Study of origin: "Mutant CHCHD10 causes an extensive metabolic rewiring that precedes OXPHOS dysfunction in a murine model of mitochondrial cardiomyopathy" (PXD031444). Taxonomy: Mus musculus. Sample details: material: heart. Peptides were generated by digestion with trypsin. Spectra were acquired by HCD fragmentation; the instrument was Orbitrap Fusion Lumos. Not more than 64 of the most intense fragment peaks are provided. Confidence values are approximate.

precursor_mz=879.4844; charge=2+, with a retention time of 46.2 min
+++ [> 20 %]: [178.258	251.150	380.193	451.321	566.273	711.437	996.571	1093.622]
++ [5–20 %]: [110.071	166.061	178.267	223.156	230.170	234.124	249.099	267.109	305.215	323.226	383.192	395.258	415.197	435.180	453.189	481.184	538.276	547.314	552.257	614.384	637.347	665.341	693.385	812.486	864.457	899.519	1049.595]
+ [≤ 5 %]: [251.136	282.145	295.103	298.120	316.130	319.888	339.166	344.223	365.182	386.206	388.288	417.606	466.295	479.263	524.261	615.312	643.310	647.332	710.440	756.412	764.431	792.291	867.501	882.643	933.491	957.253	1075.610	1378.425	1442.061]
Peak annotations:
* 110.071 = imm(H)
* 223.156 = a2
* 249.099 = int(HE-18)
* 251.150 = b2
* 267.109 = int(HE)
* 282.145 = int(PPS)
* 298.120 = int(EW-18)
* 305.215 = intact tag
* 316.130 = int(EW)
* 380.193 = b3
* 383.192 = int(PPST)
* 415.197 = int(EWV)
* 435.180 = int(HEW-18)
* 451.321 = y1
* 453.189 = int(HEW)
* 538.276 = a4
* 547.314 = y7^2+
* 552.257 = int(HEWV)
* 566.273 = b4
* 614.384 = y2
* 637.347 = a5
* 643.310 = int(PPSTPY)
* 647.332 = b5-18
* 665.341 = b5
* 711.437 = y3
* 812.486 = y4
* 899.519 = y5
* 996.571 = y6
* 1075.610 = y7-18
* 1093.622 = y7
Proposed sequence: IHEWVPPSTPYK[+304.2071], almost certain, 99%
Elemental formula: C78[13C]7H125N17[15N]2O21
Monoisotopic mass: 1756.9473 Da
Precursor mass error: +4.0 ppm
Bonds covered: 10 of 11
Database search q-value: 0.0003
Observed mass: 1756.954 Da
Order taken from the database: I1-H2